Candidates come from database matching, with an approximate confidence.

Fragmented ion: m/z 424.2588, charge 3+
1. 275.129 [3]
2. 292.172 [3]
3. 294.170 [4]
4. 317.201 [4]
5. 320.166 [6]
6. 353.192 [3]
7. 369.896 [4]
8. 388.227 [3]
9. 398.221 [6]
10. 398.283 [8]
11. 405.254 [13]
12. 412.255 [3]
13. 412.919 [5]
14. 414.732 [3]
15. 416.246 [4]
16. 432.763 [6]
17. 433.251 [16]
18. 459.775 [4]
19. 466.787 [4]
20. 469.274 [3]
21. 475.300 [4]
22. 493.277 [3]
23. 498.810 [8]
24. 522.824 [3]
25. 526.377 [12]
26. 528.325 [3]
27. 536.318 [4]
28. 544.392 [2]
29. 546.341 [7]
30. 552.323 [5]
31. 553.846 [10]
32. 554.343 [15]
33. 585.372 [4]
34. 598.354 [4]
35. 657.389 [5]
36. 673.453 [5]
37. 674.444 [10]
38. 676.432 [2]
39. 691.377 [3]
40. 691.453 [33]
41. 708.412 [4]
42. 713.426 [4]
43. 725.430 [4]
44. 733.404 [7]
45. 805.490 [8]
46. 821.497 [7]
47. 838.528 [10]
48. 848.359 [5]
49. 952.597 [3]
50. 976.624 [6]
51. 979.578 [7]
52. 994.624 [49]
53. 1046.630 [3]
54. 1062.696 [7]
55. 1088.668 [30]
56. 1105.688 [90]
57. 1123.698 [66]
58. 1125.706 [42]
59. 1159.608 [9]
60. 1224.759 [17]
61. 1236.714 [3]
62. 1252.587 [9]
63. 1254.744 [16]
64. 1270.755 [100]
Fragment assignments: [(292.172, "a2"), (294.170, "y2"), (320.166, "b2"), (398.283, "int. KRL"), (405.254, "a3"), (432.763, "b6(2+)"), (433.251, "b3"), (526.377, "int. KRLK"), (546.341, "y4-17"), (674.444, "y5-17"), (691.377, "b5-17"), (691.453, "y5"), (708.412, "b5"), (821.497, "y6-17"), (838.528, "y6"), (1088.668, "b8-17"), (1105.688, "b8"), (1270.755, "prec")]
Match: RYIFKRLKF
ID confidence: secure
Formula: C63H99N17O11; Explained intensity: 48%; Cleavages seen: 7 of 8; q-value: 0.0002; Source protein: Lysophospholipid acyltransferase 5 (LPCAT3, Q6P1A2); Organism: Homo sapiens

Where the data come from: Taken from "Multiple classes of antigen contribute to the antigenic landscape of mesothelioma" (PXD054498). In terms of species, the sample is from Homo sapiens. Sample details: material: pleural effusion cells; clinical group: epithelioid malignant pleural mesothelioma; extract: HLA class I peptides (W6/32 immunoprecipitation). Was there a digestion step? No, the peptides were measured without protease treatment. Measured on Bruker Daltonics timsTOF series.